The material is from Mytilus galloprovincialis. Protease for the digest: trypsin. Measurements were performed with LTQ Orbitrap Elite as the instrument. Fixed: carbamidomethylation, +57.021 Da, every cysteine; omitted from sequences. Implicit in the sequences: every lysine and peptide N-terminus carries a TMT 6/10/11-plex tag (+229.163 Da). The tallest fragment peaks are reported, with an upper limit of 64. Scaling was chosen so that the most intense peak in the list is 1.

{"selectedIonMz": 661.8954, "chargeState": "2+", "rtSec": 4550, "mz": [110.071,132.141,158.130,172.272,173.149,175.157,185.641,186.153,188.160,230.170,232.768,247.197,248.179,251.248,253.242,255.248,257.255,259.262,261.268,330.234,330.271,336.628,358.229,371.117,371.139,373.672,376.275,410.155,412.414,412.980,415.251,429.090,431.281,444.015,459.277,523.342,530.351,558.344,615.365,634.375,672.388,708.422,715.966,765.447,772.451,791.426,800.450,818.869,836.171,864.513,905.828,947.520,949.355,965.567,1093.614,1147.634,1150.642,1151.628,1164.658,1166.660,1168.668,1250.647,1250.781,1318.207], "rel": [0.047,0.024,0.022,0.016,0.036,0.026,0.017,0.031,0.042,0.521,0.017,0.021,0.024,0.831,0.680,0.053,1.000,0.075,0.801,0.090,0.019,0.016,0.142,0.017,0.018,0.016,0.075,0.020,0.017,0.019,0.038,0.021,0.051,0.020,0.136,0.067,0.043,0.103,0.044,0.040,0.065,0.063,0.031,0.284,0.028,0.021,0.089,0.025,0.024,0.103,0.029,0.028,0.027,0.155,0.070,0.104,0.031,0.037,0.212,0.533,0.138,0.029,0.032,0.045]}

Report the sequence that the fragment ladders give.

Taking the precursor at m/z 661.8954 with its charge of 2+, we get a neutral mass of 1321.776 Da.

y series, C-terminal end first, starting from the mass of water plus a proton (19.018):
y1 376.275: +357.257 = K(+229.16)
y2 523.342: +147.067 = F
y4 708.422: +185.080 = possibly A + N, or G + Q (order not shown)
y5 765.447: +57.025 = G
y6 864.513: +99.066 = V
y7 965.567: +101.054 = T
Intact peptide (MH+) less the final y ion: 357.22 = Q with the terminal +229.16

b-ion ladder, read starting at the N-terminus, from a single proton (1.007):
b1 358.229: +357.222 = Q with the terminal +229.16
b2 459.277: +101.048 = T
b3 558.344: +99.067 = V
b4 615.365: +57.021 = G
b5 672.388: +57.023 = G
b6 800.450: +128.062 = Q
b7 947.520: +147.070 = F
Whole peptide (MH+, less water) minus the last b ion: 357.25 = K(+229.16)

Spectrum assigned to QTVGGQFK (calc. 1321.776 Da).

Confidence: 99%
Assigned peaks: y1 = 376.28, y2 = 523.34, y4 = 708.42, y5 = 765.45, y6 = 864.51, y7 = 965.57, b1 = 358.23, b2 = 459.28, b3 = 558.34, b4 = 615.37, b5 = 672.39, b6 = 800.45, b7 = 947.52, y3-NH3 = 634.38, a1 = 330.23, a2 = 431.28, a3 = 530.35, a6 = 772.45, intact tag = 230.17